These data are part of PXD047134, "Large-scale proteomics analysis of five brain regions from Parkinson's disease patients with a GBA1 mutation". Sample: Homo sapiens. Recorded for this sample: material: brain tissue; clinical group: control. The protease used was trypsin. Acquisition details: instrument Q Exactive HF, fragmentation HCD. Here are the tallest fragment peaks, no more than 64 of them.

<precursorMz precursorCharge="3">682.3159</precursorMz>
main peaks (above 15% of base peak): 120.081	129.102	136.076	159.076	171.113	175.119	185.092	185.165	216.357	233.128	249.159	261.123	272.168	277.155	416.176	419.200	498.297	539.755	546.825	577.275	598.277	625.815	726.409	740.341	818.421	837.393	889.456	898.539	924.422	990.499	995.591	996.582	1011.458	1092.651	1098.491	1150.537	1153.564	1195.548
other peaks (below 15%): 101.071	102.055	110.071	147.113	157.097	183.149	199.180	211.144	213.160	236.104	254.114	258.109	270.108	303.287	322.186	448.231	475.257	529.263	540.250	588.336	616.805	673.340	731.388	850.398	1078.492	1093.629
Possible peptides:
#1 ASEQIYGTPSSSPYEC(+57.02)LR	99%
Modified residues: carbamidomethylation on C16
Mass error: +2.5 ppm
Intensity explained: 36%
Ions assigned: immonium Q 101.071; immonium E 102.055; immonium Y 136.076; b2 159.076; y1 175.119; b3-H2O 270.108; b4 416.176; y6++ 419.200; y3 448.231; b5 529.263; y4 577.275; y10++ 598.277; y5 740.341; y6 837.393; b8 850.398; y7 924.422; y8 1011.458; y9 1098.491; y10 1195.548